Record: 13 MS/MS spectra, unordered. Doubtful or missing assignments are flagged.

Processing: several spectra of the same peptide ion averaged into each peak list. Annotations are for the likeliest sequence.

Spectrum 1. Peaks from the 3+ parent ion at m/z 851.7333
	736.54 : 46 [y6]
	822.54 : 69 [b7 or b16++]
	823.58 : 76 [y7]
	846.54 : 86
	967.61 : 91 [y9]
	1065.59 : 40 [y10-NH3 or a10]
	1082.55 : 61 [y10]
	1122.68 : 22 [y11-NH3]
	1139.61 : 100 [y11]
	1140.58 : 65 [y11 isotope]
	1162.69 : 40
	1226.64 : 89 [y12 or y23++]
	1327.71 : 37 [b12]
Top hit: TTTTNRFPSSSFSGN(deam)GSSAIYQNK (0.85)
Mods: deamidation on N15
Calculated monoisotopic mass: 2552.1779 Da
Bonds covered: 6 of 23

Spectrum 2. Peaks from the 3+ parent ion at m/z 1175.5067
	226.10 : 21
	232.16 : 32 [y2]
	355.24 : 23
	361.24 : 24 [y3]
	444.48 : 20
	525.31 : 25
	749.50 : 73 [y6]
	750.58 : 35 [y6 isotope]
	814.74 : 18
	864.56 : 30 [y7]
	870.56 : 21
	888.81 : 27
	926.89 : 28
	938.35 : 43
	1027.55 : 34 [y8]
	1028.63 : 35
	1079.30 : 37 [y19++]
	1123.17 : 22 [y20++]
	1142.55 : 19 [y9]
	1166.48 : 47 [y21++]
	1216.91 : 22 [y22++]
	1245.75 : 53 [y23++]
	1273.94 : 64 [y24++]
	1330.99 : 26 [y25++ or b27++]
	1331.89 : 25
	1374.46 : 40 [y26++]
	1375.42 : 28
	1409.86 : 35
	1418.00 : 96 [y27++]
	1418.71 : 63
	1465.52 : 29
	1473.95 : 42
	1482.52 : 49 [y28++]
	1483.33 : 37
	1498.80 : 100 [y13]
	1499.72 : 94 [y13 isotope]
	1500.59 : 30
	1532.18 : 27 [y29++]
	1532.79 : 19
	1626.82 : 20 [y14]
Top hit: STEGSVESSNGGTSSSSIQ(deam)DKPSGDDYDFLQEGR (0.95)
Mods: deamidation on Q19
Calculated monoisotopic mass: 3523.4983 Da
Bonds covered: 18 of 33

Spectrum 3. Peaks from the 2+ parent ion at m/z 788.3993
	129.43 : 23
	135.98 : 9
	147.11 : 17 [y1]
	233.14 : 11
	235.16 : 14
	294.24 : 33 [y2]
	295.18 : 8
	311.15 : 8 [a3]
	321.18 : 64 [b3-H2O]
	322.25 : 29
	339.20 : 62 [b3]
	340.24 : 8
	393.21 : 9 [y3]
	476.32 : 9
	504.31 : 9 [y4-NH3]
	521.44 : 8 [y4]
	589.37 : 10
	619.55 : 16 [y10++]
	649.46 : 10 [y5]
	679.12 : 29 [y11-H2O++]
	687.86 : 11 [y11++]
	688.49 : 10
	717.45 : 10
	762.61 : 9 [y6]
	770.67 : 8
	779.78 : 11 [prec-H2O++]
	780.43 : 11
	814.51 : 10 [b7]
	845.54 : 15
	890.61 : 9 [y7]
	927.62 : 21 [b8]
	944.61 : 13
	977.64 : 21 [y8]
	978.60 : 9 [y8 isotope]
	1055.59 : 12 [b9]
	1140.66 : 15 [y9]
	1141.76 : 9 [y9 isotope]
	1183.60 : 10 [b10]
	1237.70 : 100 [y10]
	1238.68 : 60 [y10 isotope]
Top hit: SNHPYSQLQQVFK (0.99)
Mods: none
Calculated monoisotopic mass: 1574.7841 Da
Bonds covered: 11 of 12

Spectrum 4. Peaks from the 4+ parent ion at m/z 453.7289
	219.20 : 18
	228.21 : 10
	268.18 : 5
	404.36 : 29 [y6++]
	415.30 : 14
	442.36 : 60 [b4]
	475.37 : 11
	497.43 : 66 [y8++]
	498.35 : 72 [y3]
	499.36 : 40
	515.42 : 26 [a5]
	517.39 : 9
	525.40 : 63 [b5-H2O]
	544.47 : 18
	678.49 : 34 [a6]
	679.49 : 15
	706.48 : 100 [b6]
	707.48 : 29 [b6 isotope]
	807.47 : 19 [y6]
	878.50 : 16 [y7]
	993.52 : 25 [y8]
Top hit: RTALTYIDADGHWHR (0.90)
Mods: none
Calculated monoisotopic mass: 1810.8863 Da
Bonds covered: 6 of 14

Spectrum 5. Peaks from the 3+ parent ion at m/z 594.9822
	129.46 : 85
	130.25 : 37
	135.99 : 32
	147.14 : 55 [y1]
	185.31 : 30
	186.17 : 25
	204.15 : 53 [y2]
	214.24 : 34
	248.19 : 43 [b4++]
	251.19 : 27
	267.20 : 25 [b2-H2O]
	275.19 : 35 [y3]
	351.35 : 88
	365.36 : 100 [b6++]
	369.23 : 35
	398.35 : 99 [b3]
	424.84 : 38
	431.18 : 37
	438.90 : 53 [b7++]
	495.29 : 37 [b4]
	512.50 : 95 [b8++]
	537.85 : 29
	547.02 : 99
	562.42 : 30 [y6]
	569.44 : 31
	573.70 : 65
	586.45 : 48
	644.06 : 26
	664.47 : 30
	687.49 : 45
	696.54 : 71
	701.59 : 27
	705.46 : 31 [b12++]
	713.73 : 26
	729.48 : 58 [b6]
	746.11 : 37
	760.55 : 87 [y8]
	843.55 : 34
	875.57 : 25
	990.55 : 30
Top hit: RQLPPHFM(ox)PTTSVAGK (0.99)
Mods: oxidation on M8
Calculated monoisotopic mass: 1781.9247 Da
Bonds covered: 10 of 15

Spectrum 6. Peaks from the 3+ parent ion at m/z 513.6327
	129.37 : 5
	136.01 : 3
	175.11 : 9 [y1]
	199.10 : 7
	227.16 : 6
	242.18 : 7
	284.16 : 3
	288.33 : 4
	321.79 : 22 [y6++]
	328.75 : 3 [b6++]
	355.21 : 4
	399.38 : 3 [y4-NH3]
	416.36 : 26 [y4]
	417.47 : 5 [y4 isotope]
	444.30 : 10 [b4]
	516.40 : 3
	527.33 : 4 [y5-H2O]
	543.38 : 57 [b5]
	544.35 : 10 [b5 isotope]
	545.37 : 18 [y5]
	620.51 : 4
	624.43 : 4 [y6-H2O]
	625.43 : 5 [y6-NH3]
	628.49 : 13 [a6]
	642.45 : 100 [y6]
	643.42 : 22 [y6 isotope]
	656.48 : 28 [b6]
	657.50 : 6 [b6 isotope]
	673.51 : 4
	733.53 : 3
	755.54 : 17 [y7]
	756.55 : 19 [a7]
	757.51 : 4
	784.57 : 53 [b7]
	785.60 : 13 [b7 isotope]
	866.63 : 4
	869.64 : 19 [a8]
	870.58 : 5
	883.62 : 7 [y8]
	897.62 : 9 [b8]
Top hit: RMGVVIQLPEGALR (0.99)
Mods: none
Calculated monoisotopic mass: 1537.8763 Da
Bonds covered: 8 of 13

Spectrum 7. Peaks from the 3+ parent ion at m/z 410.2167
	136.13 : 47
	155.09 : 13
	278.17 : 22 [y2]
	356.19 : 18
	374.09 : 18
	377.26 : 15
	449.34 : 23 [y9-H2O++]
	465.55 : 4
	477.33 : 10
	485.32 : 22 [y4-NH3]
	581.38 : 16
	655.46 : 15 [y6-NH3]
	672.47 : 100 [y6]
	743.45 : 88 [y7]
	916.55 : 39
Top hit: SILGDAGLHSMK (0.90)
Mods: none
Calculated monoisotopic mass: 1227.6282 Da
Bonds covered: 3 of 11

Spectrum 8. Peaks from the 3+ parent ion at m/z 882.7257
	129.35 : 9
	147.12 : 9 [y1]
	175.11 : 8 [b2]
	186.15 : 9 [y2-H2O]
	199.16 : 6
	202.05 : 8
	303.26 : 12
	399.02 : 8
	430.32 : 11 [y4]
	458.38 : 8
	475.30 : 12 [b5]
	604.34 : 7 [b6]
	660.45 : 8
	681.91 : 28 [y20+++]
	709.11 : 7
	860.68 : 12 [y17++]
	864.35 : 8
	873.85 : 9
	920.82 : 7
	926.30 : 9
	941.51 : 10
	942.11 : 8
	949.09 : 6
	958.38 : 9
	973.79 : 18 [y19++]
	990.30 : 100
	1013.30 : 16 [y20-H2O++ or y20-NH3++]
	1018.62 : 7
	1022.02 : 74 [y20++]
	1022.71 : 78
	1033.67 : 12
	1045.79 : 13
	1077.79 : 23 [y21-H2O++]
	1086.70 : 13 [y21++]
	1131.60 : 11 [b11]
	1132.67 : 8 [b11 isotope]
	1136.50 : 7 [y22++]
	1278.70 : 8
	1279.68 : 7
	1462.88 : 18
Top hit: SSSNVEPPEFGAAADGDADHN(deam)M(ox)ILGK (0.90)
Mods: deamidation on N21 and oxidation on M22
Calculated monoisotopic mass: 2645.1551 Da
Bonds covered: 9 of 25

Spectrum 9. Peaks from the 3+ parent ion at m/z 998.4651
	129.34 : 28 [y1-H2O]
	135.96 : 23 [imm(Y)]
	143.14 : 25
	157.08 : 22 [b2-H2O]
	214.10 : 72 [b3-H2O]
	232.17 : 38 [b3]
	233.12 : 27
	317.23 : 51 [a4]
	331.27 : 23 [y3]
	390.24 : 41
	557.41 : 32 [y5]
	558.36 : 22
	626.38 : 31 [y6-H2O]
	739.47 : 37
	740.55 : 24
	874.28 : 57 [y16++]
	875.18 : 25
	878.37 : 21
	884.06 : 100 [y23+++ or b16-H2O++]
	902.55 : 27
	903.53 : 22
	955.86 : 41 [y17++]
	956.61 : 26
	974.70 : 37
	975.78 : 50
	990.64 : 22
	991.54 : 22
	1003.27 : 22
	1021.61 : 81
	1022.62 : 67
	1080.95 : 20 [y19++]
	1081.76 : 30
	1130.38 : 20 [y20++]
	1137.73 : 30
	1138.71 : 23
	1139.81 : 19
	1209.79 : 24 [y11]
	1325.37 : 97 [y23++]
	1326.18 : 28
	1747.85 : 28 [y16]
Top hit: SSGIPYEVHIYPGC(cam)SHAFMN(deam)TSPEALK (0.90)
Mods: carbamidomethylation on C14 and deamidation on N20
Calculated monoisotopic mass: 2992.3735 Da
Bonds covered: 9 of 26

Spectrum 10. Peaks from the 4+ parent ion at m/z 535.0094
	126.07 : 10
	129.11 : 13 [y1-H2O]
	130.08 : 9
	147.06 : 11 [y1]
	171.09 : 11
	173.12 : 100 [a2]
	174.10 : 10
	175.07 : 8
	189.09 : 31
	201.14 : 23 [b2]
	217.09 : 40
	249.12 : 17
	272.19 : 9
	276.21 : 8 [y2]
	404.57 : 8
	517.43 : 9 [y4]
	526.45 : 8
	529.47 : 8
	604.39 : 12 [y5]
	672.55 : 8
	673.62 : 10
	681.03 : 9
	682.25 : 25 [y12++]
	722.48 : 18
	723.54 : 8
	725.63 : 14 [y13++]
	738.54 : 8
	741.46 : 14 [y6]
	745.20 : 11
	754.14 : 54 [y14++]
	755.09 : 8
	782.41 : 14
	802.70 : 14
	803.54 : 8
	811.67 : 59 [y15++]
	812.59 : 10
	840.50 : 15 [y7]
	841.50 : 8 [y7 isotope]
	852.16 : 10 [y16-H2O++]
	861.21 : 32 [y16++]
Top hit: SLSEVDGSGNDHVVHSQLEK (0.99)
Mods: none
Calculated monoisotopic mass: 2136.0083 Da
Bonds covered: 12 of 19

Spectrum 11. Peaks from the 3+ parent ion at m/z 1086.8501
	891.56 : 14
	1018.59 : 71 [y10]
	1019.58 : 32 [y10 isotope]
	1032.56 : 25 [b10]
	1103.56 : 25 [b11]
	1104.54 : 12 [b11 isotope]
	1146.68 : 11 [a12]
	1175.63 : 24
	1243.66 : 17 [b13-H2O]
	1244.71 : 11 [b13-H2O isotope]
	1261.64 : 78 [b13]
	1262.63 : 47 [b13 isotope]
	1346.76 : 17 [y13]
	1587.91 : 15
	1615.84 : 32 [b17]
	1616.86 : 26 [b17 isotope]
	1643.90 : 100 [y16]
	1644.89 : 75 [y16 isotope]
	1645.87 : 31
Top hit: RGEEETSATAAASPASVPAETQVGAGEELASER (0.60)

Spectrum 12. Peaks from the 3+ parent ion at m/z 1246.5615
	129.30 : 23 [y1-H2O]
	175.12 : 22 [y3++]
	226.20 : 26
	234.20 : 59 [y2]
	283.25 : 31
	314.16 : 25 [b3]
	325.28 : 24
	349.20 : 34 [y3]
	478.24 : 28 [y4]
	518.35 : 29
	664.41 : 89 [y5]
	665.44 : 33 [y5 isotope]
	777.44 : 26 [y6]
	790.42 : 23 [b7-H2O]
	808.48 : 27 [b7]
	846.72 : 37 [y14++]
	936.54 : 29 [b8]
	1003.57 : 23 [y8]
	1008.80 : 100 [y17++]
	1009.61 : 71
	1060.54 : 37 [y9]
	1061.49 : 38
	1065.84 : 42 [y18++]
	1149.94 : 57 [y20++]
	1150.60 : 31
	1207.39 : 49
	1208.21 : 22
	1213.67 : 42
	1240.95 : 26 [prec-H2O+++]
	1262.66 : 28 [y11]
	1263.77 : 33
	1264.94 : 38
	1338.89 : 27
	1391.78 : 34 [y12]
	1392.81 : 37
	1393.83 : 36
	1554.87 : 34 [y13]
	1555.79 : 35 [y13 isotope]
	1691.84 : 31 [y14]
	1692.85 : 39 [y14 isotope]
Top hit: TPN(deam)SYMLQQFDNPANPQVHYETTGPEIWEDSK (0.75); TPNSYMLQQFDNPANPQ(deam)VHYETTGPEIWEDSK (0.10); TPNSYMLQQFDNPAN(deam)PQVHYETTGPEIWEDSK (0.10)

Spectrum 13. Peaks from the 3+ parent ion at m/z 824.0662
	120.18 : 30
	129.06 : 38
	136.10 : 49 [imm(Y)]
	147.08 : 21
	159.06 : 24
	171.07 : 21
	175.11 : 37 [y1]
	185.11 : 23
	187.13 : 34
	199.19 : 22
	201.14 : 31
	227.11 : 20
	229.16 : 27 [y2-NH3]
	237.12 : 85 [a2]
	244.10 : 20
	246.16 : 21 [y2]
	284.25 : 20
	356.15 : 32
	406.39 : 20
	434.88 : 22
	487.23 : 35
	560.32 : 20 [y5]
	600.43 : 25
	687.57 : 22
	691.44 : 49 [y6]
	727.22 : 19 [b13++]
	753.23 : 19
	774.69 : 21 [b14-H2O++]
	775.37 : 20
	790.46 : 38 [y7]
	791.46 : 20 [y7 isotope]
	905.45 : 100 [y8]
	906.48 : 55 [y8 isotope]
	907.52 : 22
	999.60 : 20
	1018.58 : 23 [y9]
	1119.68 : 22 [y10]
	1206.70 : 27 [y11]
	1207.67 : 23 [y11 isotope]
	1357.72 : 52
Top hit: TYPEEMIQ(deam)TGISTIDVMNSIAR (0.90)
Mods: deamidation on Q8
Calculated monoisotopic mass: 2469.1767 Da
Bonds covered: 9 of 21

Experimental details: The biological material was derived from Zea mays. MS2 fragmentation method: HCD. Expect fragment mass errors of up to 0.5 m/z.